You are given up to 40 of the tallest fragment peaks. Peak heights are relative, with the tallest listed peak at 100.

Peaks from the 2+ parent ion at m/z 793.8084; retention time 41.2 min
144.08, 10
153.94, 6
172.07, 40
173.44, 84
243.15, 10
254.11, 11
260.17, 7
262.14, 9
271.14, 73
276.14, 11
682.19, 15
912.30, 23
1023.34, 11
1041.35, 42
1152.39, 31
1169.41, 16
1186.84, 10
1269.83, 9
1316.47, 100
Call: NGVFQEC[+58.0055]C[+58.0055]QAEDK (prob. 0.99)
Mods: carboxymethylation on C7 and carboxymethylation on C8 | Elemental formula: C63H95N17O27S2 | Error: -0.1 ppm | Share of listed intensity explained: 75% | Bond coverage: 6 of 12 | From protein: Albumin (ALB, P02769) | Position in protein: 185-197 | Organism: Bos taurus | Observed mass: 1585.602 Da | Specificity: one end was not made by the enzyme | Order taken from the database: N1-G2, C7-E11, D12-K13
Peaks accounted for: y2 262.14, y7 912.30, y8 1041.35, y9 1169.41, y10 1316.47, b2 172.07, b3 271.14, y8-H2O 1023.34, y9-NH3 1152.39, b3-NH3 254.11, a2 144.08, a3 243.15, FQ internal 276.14

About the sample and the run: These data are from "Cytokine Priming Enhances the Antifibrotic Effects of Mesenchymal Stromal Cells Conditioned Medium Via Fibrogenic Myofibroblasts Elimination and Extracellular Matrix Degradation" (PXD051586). Species sampled: Homo sapiens. The sample: strain: adipose-derived mesenchymal stromal cells; material: conditioned medium; treatment: none (resting); extract: proteins retained on 3 kDa filter. Proteolysis: trypsin. The mass spectrometer was Orbitrap Fusion.